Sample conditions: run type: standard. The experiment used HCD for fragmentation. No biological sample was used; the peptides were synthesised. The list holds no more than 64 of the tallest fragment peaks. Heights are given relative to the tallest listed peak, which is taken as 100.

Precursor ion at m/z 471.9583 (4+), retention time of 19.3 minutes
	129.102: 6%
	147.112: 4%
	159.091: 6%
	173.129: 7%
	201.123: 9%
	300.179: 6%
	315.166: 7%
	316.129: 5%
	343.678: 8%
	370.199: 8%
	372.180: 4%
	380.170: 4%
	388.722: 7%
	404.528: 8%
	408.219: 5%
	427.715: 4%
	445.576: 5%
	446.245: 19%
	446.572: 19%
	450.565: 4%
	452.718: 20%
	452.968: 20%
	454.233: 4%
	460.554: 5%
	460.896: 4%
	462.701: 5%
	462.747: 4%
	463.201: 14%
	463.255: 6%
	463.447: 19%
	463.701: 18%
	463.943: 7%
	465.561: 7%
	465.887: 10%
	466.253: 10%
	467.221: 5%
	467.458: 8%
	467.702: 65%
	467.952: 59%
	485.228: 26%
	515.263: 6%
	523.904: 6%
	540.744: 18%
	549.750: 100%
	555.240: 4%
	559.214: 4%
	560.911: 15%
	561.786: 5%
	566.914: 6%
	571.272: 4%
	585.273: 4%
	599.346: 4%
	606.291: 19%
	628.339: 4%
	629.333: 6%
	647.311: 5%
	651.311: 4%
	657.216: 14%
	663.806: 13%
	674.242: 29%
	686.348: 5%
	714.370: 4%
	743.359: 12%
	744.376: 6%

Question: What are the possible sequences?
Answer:
1. WEDQDIEDDHRNQGK, probability 99%

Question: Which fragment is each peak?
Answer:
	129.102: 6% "y1-H2O"
	147.112: 4% "y1"
	159.091: 6% "W immonium"
	173.129: 7% "n/a"
	201.123: 9% "n/a"
	300.179: 6% "n/a"
	315.166: 7% "y3-NH3"
	316.129: 5% "b2"
	343.678: 8% "n/a"
	370.199: 8% "y6^2"
	372.180: 4% "n/a"
	380.170: 4% "n/a"
	388.722: 7% "n/a"
	404.528: 8% "y10^3"
	408.219: 5% "n/a"
	427.715: 4% "y7^2"
	445.576: 5% "n/a"
	446.245: 19% "n/a"
	446.572: 19% "n/a"
	450.565: 4% "n/a"
	452.718: 20% "n/a"
	452.968: 20% "n/a"
	454.233: 4% "n/a"
	460.554: 5% "n/a"
	460.896: 4% "n/a"
	462.701: 5% "n/a"
	462.747: 4% "n/a"
	463.201: 14% "n/a"
	463.255: 6% "n/a"
	463.447: 19% "n/a"
	463.701: 18% "n/a"
	463.943: 7% "n/a"
	465.561: 7% "n/a"
	465.887: 10% "n/a"
	466.253: 10% "n/a"
	467.221: 5% "n/a"
	467.458: 8% "prec-H2O^4"
	467.702: 65% "prec-NH3^4"
	467.952: 59% "prec-NH3^4 13C"
	485.228: 26% "y8^2"
	515.263: 6% "n/a"
	523.904: 6% "y13^3"
	540.744: 18% "y9-H2O^2"
	549.750: 100% "y9^2"
	555.240: 4% "n/a"
	559.214: 4% "b4"
	560.911: 15% "n/a"
	561.786: 5% "n/a"
	566.914: 6% "y14^3"
	571.272: 4% "n/a"
	585.273: 4% "n/a"
	599.346: 4% "n/a"
	606.291: 19% "y10^2"
	628.339: 4% "n/a"
	629.333: 6% "n/a"
	647.311: 5% "n/a"
	651.311: 4% "n/a"
	657.216: 14% "b5-NH3"
	663.806: 13% "y11^2"
	674.242: 29% "b5"
	686.348: 5% "n/a"
	714.370: 4% "n/a"
	743.359: 12% "n/a"
	744.376: 6% "n/a"

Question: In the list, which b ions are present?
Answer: b2, b4 and b5.